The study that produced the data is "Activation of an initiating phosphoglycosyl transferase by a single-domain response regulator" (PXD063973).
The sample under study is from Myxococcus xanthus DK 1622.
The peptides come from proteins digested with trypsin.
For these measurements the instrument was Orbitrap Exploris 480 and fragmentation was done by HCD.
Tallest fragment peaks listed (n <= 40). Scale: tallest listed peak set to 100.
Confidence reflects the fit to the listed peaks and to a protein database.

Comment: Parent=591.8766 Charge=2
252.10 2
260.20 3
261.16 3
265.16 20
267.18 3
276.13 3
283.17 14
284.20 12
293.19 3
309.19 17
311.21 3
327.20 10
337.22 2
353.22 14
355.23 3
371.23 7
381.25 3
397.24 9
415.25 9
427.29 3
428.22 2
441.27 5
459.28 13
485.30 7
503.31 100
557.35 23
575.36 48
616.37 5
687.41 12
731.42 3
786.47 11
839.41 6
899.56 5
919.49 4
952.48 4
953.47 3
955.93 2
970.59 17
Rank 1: VLALVALGADLK - high, 99%
Modified residues: none; Monoisotopic mass: 1181.7384 Da; Error: +0.2 ppm; Share of listed intensity explained: 17%; Backbone bonds with an ion: 6 of 11; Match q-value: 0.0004; From protein: Uncharacterized protein (MXAN_6932, Q1CX27); Neutral mass: 1181.739 Da; Stretches of unproven order: V1-L2, L7-D10, L11-K12
Ion assignments: 260.20 y2, 616.37 y6, 687.41 y7, 786.47 y8, 899.56 y9, 970.59 y10, 284.20 b3, 441.27 y9-H2O++